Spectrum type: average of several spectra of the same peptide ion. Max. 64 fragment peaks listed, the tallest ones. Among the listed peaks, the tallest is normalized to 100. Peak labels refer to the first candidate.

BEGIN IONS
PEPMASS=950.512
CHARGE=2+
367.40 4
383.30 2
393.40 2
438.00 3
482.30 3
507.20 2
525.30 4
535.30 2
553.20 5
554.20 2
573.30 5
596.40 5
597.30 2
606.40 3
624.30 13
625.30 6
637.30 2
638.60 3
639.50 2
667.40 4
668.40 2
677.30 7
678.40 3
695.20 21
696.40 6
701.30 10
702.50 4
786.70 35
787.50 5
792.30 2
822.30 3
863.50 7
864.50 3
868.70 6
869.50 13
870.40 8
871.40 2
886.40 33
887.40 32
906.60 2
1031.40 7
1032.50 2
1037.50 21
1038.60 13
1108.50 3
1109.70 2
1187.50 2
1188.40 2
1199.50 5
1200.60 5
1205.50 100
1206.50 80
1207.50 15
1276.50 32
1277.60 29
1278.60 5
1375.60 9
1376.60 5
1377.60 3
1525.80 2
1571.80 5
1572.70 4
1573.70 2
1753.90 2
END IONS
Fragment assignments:
- y6, 701.30
- y8 +PA, 869.50
- y10 +PA, 1037.50
- y11 +A, 1108.50
- y12 +P, 1205.50
- y13 +A, 1276.50
- y14 +V, 1375.60
- y16 +PV, 1571.80
- y16^2, 786.70
- b6, 525.30
- b7 +V, 624.30
- b8 +A, 695.20
- b9 +P, 792.30
- b10 +A, 863.50
- b12 +PA, 1031.40
- b14 +PA, 1199.50
- b19, 1753.90
- y12-H2O, 1187.50
- b6-H2O, 507.20
- b7-H2O, 606.40
- b8-H2O, 677.30
- a7, 596.40
- a8, 667.40
- b7 iso1, 625.30
- b8-H2O iso1, 678.40
- b10 iso1, 864.50
- y8 iso1, 870.40
- b12 iso1, 1032.50
- y10 iso1, 1038.60
- y11 iso1, 1109.70
- b14 iso1, 1200.60
- y12 iso1, 1206.50
- y13 iso1, 1277.60
- y14 iso1, 1376.60
- y16 iso1, 1572.70
Sequence: GEAAPVVAPAPAPAPEVQTK
Probability: 99%
Modified residues: none | Chemical formula: C85H138N22O27 | From protein: Outer membrane protein A (ompA, P0A910) | Protein's organism: Escherichia coli | Stretches of unproven order: G1-A4, P5-V6, P11-A12, P13-A14, P15-T19

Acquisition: The sample under study is from Escherichia coli. Ion dissociation was performed by CID. Fragments were measured at unit resolution, so match them within 0.5 m/z.